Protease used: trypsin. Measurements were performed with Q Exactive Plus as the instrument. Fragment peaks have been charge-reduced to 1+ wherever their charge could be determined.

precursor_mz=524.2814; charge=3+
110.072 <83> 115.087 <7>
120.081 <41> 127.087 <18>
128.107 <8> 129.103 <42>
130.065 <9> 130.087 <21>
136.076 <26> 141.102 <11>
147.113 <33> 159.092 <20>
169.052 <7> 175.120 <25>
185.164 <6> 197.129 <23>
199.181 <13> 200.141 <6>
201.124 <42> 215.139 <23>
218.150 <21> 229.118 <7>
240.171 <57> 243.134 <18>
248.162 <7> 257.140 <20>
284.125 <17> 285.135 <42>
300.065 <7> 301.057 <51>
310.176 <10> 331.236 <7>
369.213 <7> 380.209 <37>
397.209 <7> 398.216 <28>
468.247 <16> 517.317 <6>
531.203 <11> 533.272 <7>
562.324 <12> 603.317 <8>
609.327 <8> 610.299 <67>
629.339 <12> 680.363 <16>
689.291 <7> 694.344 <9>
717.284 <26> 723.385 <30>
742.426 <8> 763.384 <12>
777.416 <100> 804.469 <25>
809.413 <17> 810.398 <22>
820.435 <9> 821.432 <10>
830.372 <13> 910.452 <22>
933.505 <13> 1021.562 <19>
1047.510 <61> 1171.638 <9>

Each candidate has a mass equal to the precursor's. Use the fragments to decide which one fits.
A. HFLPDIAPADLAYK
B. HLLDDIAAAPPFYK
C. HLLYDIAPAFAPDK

Answer A: HFLPDIAPADLAYK.

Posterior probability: 99%
Annotation: {"y7": 777.416, "imm(H)": 110.072, "b5": 610.299, "internal DI-CO": 201.124, "y1-H2O": 129.103, "b2": 285.135, "imm(F)": 120.081, "b3-H2O": 380.209, "y1": 147.113, "b6": 723.385, "b3": 398.216, "imm(Y)": 136.076, "y1-NH3": 130.087, "a2": 257.140, "internal PAD": 284.125, "internal PADLA": 468.247, "y6": 680.363, "y2": 310.176, "y5": 609.327, "internal DI": 229.118, "internal PDIA": 397.209}